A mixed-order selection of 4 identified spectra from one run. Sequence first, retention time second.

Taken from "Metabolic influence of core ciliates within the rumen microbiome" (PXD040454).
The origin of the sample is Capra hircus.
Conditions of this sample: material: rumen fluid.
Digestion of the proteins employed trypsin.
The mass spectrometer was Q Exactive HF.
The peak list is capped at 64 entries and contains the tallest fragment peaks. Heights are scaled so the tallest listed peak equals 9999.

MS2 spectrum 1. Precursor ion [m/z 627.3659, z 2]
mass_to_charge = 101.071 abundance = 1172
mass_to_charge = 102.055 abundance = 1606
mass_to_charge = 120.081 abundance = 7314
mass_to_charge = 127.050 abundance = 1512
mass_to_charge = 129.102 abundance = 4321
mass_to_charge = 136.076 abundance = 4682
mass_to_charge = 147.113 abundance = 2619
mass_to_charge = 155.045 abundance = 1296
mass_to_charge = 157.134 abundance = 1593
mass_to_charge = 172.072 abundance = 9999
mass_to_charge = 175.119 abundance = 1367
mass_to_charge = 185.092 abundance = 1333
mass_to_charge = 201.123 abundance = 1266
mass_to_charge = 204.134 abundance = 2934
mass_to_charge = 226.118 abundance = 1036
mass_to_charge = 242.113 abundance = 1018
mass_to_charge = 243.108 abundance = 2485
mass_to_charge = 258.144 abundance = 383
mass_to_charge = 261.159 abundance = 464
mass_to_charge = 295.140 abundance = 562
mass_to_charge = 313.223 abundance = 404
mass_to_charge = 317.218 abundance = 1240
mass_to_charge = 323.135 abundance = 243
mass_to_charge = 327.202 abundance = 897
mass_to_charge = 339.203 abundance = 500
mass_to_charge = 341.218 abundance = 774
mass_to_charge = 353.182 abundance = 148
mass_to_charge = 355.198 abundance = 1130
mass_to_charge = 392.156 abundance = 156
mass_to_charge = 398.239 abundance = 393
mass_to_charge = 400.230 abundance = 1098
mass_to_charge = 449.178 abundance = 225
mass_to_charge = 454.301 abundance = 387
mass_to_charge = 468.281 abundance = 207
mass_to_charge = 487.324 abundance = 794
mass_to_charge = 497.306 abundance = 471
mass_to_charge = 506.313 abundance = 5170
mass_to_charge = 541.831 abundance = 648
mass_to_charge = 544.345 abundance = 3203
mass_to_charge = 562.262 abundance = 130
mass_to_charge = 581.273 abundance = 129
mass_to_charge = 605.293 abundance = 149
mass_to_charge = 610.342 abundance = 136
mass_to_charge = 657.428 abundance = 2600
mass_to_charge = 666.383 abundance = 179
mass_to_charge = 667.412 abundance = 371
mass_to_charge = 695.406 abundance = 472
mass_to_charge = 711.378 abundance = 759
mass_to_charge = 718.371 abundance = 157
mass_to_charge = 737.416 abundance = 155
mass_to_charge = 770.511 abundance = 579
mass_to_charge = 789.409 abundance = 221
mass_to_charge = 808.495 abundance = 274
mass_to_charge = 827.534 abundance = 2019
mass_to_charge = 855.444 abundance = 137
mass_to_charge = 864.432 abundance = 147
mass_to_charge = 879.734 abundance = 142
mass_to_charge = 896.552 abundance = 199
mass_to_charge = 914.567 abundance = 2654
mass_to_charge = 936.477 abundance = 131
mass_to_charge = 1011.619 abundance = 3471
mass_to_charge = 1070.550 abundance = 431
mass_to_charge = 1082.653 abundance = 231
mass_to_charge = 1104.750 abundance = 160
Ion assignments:
- 147.113: y1 +K
- 204.134: y2 +G
- 317.218: y3 +L
- 487.324: y5 +GL
- 544.345: y6 +G
- 657.428: y7 +L
- 770.511: y8 +L
- 827.534: y9 +G
- 914.567: y10 +S
- 1011.619: y11 +P
- 506.313: y11(2+)
- 1082.653: y12 +A
- 541.831: y12(2+)
- 172.072: b2 +GN
- 243.108: b3 +A
- 129.102: y1-18
- 896.552: y10-18
- 497.306: y11-18(2+)
- 155.045: b2-17
- 323.135: b4-17
- 185.092: internal PS
- 242.113: internal PSG
- 258.144: internal SGL
- 341.218: internal GLLG
- 355.198: internal PSGL
- 468.281: internal PSGLL
Peptide candidates:
1. GNAPSGLLGGLLGK	99%
RT: 59.2 min

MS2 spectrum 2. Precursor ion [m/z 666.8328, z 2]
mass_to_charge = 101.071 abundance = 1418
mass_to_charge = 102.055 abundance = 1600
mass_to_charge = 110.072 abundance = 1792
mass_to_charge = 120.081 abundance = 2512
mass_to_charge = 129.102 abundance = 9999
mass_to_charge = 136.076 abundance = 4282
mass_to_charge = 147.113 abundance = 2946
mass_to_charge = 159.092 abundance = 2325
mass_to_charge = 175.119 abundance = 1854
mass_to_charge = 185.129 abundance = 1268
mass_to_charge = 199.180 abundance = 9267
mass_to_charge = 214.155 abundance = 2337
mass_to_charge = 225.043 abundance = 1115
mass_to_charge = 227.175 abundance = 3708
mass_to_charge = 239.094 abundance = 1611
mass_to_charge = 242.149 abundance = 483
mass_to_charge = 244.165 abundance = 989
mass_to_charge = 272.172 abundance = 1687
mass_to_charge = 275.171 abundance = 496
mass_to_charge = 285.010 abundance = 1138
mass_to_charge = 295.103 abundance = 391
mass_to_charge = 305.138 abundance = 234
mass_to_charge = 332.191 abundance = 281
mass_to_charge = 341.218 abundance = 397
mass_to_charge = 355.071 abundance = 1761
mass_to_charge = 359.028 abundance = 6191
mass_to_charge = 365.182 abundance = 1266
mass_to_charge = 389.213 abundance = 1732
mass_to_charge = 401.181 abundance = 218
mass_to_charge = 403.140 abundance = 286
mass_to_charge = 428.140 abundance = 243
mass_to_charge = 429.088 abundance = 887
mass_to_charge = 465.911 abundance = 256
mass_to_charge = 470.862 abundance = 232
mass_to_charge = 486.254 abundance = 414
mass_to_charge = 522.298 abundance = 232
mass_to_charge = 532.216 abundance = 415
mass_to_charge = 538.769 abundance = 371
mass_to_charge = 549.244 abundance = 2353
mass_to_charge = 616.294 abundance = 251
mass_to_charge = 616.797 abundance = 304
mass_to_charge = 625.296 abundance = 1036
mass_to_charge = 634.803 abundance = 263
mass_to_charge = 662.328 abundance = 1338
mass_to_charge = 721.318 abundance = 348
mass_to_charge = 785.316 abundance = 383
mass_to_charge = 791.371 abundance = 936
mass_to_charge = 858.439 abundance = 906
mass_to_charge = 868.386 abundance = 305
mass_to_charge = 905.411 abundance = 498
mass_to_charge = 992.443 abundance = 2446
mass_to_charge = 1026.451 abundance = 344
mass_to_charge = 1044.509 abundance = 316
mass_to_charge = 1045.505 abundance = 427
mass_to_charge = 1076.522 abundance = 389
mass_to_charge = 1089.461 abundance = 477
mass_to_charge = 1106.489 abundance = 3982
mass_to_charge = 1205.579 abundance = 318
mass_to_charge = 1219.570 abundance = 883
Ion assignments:
- 147.113: y1 +K
- 275.171: y2 +Q
- 332.191: y3 +G
- 389.213: y4 +G
- 549.244: y5 +C(+57.02)
- 662.328: y6 +L
- 791.371: y7 +E
- 905.411: y8 +N
- 992.443: y9 +S
- 1106.489: y10 +N
- 1219.570: y11 +L
- 227.175: b2 +IL
- 341.218: b3 +N
- 129.102: y1-18
- 532.216: y5-17
- 1089.461: y10-17
- 199.180: a2
- 403.140: internal C(+57.02)GGQ
- 101.071: imm Q
- 102.055: imm E
Peptide candidates:
1. ILNSNELC(+57.02)GGQK	99%
RT: 21.7 min

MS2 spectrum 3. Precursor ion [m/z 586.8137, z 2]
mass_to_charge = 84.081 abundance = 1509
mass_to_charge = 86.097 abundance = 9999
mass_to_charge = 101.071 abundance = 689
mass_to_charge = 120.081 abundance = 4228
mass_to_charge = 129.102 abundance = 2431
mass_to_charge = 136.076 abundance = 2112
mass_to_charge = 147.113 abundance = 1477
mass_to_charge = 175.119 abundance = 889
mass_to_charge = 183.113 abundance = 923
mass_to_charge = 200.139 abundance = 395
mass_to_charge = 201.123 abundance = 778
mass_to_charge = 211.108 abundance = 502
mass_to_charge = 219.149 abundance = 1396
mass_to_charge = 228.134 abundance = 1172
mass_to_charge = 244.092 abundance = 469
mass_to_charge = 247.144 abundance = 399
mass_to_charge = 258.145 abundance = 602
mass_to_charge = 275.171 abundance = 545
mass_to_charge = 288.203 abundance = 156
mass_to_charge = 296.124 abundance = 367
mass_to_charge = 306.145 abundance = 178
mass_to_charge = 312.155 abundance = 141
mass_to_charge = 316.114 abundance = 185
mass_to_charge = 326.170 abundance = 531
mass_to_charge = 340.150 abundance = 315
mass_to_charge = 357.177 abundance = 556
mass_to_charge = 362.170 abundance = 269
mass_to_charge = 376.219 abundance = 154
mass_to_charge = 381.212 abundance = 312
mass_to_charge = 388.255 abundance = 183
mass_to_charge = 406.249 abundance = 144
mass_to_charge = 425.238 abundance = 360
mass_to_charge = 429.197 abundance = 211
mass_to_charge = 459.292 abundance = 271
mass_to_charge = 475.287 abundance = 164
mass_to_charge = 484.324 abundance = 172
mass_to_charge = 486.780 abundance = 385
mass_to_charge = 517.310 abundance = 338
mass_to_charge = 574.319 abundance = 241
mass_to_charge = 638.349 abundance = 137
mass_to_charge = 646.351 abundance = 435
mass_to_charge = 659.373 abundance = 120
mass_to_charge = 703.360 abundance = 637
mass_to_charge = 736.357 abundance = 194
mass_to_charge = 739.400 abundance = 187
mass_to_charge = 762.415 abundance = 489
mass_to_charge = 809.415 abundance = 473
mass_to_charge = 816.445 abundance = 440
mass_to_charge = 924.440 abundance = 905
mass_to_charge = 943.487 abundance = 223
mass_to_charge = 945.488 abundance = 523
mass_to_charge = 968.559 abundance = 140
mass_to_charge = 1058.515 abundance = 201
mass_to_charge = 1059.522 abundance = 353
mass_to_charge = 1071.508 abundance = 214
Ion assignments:
- 147.113: y1 +K
- 275.171: y2 +Q
- 388.255: y3 +L
- 459.292: y4 +A
- 574.319: y5 +D
- 703.360: y6 +E
- 816.445: y7 +L
- 945.488: y8 +E
- 1059.522: y9 +N
- 228.134: b2 +LN
- 357.177: b3 +E
- 129.102: y1-18
- 258.145: y2-17
- 211.108: b2-17
- 340.150: b3-17
- 200.139: a2
- 244.092: internal NE
- 316.114: internal EDA
- 429.197: internal LEDA
- 84.081: imm K-17
- 86.097: imm L/I
- 101.071: imm Q
Peptide candidates:
1. LNELEDALQK	99%
RT: 34.2 min

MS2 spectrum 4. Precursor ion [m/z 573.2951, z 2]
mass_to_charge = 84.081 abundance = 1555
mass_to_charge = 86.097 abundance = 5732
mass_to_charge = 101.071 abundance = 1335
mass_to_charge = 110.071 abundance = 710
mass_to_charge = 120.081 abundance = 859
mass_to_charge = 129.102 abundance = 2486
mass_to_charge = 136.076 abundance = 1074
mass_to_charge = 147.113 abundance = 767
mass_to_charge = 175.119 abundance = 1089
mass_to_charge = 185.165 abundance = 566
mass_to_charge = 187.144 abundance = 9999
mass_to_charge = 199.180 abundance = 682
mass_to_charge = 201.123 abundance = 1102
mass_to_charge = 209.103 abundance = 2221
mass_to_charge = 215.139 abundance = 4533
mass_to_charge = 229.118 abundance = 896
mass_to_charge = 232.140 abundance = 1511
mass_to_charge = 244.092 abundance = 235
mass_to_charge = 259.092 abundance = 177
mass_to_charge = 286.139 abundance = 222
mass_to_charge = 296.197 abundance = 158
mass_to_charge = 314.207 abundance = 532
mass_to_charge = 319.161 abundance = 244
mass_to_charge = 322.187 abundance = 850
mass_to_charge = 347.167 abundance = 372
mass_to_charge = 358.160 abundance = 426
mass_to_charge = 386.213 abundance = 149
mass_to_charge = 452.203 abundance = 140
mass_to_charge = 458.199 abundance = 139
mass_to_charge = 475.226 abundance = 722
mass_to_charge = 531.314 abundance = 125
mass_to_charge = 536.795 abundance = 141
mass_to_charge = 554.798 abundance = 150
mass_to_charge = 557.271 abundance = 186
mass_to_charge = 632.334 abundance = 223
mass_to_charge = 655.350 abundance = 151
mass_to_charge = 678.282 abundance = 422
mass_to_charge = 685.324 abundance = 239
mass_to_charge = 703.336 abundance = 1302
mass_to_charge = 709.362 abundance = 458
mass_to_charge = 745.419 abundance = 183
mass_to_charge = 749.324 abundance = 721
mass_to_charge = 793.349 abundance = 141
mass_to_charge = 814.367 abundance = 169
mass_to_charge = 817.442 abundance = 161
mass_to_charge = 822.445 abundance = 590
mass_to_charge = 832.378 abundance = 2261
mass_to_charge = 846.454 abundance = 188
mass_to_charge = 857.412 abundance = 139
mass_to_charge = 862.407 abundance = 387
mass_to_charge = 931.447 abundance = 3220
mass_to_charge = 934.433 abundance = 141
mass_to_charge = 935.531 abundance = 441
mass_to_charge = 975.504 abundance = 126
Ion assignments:
- 175.119: y1 +R
- 232.140: y2 +G
- 347.167: y3 +D
- 475.226: y4 +Q
- 703.336: y6 +EV
- 832.378: y7 +E
- 931.447: y8 +V
- 215.139: b2 +TI
- 314.207: b3 +V
- 458.199: y4-17
- 557.271: y5-17
- 685.324: y6-18
- 814.367: y7-18
- 296.197: b3-18
- 187.144: a2
- 201.123: internal VE-28
- 229.118: internal VE
- 244.092: internal QD
- 259.092: internal EE
- 358.160: internal VEE
- 86.097: imm L/I
- 101.071: imm Q
Peptide candidates:
1. TIVEEVQDGR	99%
RT: 23.8 min